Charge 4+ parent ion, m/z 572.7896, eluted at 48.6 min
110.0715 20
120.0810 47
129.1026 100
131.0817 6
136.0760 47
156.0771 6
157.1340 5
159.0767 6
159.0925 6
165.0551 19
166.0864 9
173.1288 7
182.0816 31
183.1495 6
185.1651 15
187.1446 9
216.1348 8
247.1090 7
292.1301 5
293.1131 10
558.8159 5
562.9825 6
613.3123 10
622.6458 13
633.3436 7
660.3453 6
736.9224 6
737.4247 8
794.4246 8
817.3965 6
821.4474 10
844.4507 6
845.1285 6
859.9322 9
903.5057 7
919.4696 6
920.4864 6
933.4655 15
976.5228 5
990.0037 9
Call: KYWTSKPEPSTREQFLQY (highly likely, 90%)
Mods: none; Formula: C106H154N26O31; Calculated mass: 2287.1273 Da; Mass error: +0.9 ppm; Cleavages seen: 5 of 17; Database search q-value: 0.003
Marked peaks:
110.0715 20 unassigned
120.0810 47 F immonium
129.1026 100 unassigned
131.0817 6 unassigned
136.0760 47 Y immonium
156.0771 6 unassigned
157.1340 5 unassigned
159.0767 6 unassigned
159.0925 6 W immonium
165.0551 19 unassigned
166.0864 9 unassigned
173.1288 7 unassigned
182.0816 31 y1
183.1495 6 unassigned
185.1651 15 unassigned
187.1446 9 unassigned
216.1348 8 unassigned
247.1090 7 unassigned
292.1301 5 y2-18
293.1131 10 y2-17
558.8159 5 unassigned
562.9825 6 unassigned
613.3123 10 unassigned
622.6458 13 b15^3+
633.3436 7 unassigned
660.3453 6 b16^3+
736.9224 6 unassigned
737.4247 8 unassigned
794.4246 8 b6
817.3965 6 unassigned
821.4474 10 unassigned
844.4507 6 unassigned
845.1285 6 unassigned
859.9322 9 b14^2+
903.5057 7 unassigned
919.4696 6 unassigned
920.4864 6 unassigned
933.4655 15 b15^2+
976.5228 5 unassigned
990.0037 9 b16^2+

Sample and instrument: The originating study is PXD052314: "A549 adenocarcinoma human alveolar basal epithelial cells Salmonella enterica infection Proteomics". Species listed for the study: Escherichia coli and Homo sapiens. The sample: strain: A549; material: cells. Enzyme: none (no digestion step). Measured on Orbitrap Exploris 480 (HCD).